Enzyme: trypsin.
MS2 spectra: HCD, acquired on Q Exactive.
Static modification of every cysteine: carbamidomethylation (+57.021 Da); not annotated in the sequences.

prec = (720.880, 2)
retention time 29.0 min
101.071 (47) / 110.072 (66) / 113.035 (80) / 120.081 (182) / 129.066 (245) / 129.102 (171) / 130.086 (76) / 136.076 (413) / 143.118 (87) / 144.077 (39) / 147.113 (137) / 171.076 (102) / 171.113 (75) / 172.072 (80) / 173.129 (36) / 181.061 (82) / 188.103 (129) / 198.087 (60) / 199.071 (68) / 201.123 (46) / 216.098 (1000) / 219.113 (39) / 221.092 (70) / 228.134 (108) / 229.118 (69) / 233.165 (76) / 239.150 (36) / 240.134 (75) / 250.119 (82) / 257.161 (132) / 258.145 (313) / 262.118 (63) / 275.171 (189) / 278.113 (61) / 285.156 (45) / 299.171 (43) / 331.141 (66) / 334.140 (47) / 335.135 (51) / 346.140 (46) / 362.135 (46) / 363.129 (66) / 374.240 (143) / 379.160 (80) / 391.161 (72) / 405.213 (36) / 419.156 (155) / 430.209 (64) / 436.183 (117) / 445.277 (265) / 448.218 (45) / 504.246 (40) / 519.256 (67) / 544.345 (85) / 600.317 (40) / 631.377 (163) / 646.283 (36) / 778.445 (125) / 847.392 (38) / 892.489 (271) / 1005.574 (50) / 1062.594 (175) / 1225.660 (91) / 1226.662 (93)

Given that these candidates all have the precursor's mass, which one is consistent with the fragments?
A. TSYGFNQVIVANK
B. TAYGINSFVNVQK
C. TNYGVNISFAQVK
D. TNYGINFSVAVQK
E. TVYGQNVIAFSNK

Option: D; peptide: TNYGINFSVAVQK.

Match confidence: almost certain, 99%
Peak assignments:
101.071  immonium Q
120.081  immonium F
129.102  y1-H2O
130.086  y1-NH3
136.076  immonium Y
143.118  int. GI-CO
147.113  y1
171.113  int. GI
188.103  a2
198.087  b2-H2O
199.071  b2-NH3
216.098  b2
221.092  int. YG
228.134  int. IN
250.119  int. NY-CO
257.161  y2-H2O
258.145  y2-NH3
262.118  int. NF
275.171  y2
278.113  int. NY
285.156  int. GIN
299.171  int. AVQ
335.135  int. NYG
362.135  b3-NH3
374.240  y3
379.160  b3
405.213  int. FSVA
419.156  b4-NH3
436.183  b4
445.277  y4
448.218  int. NYGI
544.345  y5
631.377  y6
646.283  b6-NH3
778.445  y7
892.489  y8
1005.574  y9
1062.594  y10
1225.660  y11
1226.662  y11 M+1